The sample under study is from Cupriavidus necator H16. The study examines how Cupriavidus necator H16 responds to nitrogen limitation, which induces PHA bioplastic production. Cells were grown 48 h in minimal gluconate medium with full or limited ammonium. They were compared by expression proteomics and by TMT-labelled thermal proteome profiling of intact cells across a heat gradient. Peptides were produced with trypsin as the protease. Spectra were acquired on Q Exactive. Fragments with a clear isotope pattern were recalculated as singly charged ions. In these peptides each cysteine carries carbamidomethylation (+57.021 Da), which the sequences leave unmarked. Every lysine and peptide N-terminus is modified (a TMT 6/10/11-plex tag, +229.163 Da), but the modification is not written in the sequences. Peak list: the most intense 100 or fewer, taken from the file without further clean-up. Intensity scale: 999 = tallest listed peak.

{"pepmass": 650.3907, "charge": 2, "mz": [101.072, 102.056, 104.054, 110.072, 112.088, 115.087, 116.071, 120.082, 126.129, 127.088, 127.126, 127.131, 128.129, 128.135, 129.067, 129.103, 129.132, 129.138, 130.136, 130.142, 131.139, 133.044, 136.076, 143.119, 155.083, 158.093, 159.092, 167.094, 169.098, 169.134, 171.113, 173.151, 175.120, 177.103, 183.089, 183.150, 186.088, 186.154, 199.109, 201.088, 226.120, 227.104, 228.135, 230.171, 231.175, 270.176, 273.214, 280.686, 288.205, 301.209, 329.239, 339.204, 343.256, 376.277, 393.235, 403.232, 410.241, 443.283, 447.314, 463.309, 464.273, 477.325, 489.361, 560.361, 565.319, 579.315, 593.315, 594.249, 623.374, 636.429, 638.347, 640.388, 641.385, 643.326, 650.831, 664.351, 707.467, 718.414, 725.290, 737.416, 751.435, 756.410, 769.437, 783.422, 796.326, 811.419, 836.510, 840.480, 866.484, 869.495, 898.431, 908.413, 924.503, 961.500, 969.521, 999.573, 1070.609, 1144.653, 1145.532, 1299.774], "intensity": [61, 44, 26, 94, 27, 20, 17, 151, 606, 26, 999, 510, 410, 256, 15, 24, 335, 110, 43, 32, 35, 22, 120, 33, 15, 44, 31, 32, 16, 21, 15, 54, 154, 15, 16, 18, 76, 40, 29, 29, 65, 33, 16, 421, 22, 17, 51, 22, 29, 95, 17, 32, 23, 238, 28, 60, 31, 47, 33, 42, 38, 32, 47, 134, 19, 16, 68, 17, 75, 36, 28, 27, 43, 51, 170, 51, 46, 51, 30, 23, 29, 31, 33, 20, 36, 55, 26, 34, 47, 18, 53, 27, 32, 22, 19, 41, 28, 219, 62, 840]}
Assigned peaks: 376.277: y1+ +K, 489.361: y2+ +L, 636.429: y3+ +F, 707.467: y4+ +A, 836.510: y5+ +E, 999.573: y6+ +Y, 301.209: b1+ +A, 464.273: b2+ +Y, 593.315: b3+ +E, 664.351: b4+ +A, 811.419: b5+ +F, 924.503: b6+ +L, 410.241: y5-NH3++, 273.214: a1+, 565.319: a3+, 783.422: a5+, 641.385: parent-H2O++, 1299.774: parent+, 102.056: imm(E), 120.082: imm(F), 136.076: imm(Y), 230.171: whole tag, 126.129: reporter, 127.126: reporter, 127.131: reporter, 128.129: reporter, 128.135: reporter, 129.132: reporter, 129.138: reporter, 130.136: reporter, 130.142: reporter, 131.139: reporter, 231.175: whole tag isotope
Putative peptide: AYEAFLK 99%
Chemical formula: C57[13C]8H100N10[15N]2O15
Monoisotopic mass: 1298.7640 Da
Mass error: +2.2 ppm
Intensity explained: 68%
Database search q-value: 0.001
Protein: Aspartate aminotransferase family protein (aptA, Q0KEZ8)
Location: 394-400
Taxon: Cupriavidus necator
Observed mass: 1298.767 Da